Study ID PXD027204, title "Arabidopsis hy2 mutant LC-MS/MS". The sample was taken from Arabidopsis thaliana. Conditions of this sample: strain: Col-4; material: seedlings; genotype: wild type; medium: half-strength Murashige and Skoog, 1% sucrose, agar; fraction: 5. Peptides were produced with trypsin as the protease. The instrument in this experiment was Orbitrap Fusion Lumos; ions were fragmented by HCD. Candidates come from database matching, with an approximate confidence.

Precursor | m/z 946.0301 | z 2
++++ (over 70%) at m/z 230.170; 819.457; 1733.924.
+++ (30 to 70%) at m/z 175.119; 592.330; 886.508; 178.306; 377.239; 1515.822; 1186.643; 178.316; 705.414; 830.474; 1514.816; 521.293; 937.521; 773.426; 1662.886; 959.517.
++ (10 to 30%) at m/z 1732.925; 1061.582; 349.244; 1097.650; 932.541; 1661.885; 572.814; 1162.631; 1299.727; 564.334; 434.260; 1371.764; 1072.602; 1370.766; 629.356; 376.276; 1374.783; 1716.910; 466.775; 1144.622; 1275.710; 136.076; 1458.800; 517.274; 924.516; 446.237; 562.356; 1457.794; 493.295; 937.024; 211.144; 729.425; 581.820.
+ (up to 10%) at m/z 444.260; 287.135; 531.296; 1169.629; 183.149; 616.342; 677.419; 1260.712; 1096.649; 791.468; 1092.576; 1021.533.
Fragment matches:
175.119,y1
230.170,tag ion
287.135,y2-NH3
349.244,a1
377.239,b1
434.260,b2
446.237,y4
493.295,a3
517.274,y5
521.293,b3
564.334,a4
592.330,b4
616.342,y6
677.419,a5
705.414,b5
729.425,y7
819.457,b6
830.474,y8
932.541,b7
937.024,p-H2O++
937.521,p-NH3++
959.517,y9
1061.582,b8
1072.602,y10
1144.622,b9-H2O
1162.631,b9
1186.643,y11
1275.710,b10
1299.727,y12
1370.766,y13
1371.764,y13 isotope
1374.783,b11
1457.794,y14
1458.800,y14 isotope
1514.816,y15
1515.822,y15 isotope
ID: [+229.1629]-FGSALNIETLVAAAER
Confidence in the match: confident
Chemical formula: C81[13C]4H140N21[15N]O26; Calculated mass: 1890.0414 Da; Precursor mass error: +2.3 ppm; Intensity explained: 63%; Measured neutral mass: 1890.046 Da; Residues whose order the peaks leave open: A13-E15